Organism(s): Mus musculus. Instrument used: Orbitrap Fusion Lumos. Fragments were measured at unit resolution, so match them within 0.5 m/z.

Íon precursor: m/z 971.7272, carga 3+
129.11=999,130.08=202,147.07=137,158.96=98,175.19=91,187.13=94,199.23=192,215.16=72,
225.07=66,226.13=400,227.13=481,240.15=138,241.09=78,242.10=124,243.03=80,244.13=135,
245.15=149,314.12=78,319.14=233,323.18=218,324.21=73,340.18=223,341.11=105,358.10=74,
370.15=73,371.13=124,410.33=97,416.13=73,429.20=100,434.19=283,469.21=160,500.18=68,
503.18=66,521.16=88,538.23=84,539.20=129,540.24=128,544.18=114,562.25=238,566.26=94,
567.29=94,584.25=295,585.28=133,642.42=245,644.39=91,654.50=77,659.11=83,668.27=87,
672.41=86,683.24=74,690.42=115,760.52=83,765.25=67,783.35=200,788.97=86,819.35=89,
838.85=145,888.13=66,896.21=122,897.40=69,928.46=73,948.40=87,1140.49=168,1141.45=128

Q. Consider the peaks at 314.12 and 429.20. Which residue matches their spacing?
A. The distance between the peaks is 115.08, which fits the residue mass of aspartate (D), 115.03.

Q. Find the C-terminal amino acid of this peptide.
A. Lysine, i.e. K.

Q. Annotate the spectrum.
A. y1 +K at 147.07 | y3 +GD at 319.14 | y4 +D at 434.19 | y5 +K at 562.25 | y6 +K at 690.42 | y7 +E at 819.35 | y7 2+ at 410.33 | y8 +E at 948.40 | y11 2+ +EEE at 668.27 | b3 +(-18.01)-ESD at 314.12 | b4 +D at 429.20 | b4 2+ at 215.16 | b7 +KPE at 783.35 | b10 +IED at 1140.49 | y1-H2O at 129.11 | y2-H2O at 244.13 | y2-NH3 at 245.15 | y4-H2O at 416.13 | y6-H2O at 672.41 | y13-H3PO4 2+ at 760.52 | y14-H3PO4 2+ at 788.97 | b7-H2O at 765.25 | b13-H3PO4 2+ at 683.24 | b5-H2O or y9 2+ at 539.20 | b10 13C at 1141.45

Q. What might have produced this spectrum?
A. (-18.01)-ESDDKPEIEDVGS(+79.97)DEEEEEKKDGDK (very strong)